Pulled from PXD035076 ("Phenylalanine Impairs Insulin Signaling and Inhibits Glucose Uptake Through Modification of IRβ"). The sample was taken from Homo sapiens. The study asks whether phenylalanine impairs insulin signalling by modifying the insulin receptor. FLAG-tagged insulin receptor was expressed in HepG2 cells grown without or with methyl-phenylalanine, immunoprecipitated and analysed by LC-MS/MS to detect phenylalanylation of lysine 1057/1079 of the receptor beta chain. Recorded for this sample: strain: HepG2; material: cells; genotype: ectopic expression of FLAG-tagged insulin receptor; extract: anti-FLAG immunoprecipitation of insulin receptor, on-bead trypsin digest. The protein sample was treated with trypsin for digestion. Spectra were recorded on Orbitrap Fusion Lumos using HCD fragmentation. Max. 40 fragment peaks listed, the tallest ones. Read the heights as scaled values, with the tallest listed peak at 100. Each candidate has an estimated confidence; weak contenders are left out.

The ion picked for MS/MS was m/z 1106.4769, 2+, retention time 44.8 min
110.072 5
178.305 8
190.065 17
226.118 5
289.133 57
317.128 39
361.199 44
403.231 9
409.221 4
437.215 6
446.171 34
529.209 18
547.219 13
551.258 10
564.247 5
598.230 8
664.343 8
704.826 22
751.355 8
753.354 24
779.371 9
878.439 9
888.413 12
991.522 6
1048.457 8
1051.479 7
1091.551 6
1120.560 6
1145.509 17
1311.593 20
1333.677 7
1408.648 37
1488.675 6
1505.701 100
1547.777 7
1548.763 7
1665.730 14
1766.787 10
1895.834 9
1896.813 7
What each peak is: {"y2": 361.199, "y5": 751.355, "y6": 888.413, "y7": 1051.479, "y9": 1311.593, "y10": 1408.648, "y10++": 704.826, "y11": 1505.701, "y11++": 753.354, "y12": 1665.730, "y13": 1766.787, "y14": 1895.834, "b2": 317.128, "b3": 446.171, "b4": 547.219, "y11-NH3": 1488.675, "b4-H2O": 529.209, "a1": 190.065, "a2": 289.133, "imm. H": 110.072}
Peptide call: (+57.02)-C(+57.02)VETC(+57.02)PPPYYHFQDWR
Est. probability: 70%
Neutral mass: 2210.939 Da